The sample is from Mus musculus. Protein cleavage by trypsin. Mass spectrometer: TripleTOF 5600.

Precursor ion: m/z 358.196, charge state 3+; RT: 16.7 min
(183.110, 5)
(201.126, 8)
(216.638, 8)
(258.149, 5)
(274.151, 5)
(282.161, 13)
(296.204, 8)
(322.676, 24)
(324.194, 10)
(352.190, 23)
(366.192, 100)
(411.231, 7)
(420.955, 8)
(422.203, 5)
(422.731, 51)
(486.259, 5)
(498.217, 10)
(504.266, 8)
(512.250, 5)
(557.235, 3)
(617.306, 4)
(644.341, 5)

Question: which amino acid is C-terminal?
Arginine [R].

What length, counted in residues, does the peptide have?
The peptide is 9 residues long.

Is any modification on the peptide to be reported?
No, nothing to report.

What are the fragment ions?
366.19: y6 2+, 422.73: y7 2+, 322.68: y5 2+, 352.19: prec-H2O 3+, 282.16: y7 3+, 324.19: b3-H2O, 216.64: y3 2+, 201.13: a2, 411.23: b4-H2O, 274.15: y4 2+, 644.34: y5

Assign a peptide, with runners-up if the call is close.
1) EVISPDTRR | 99%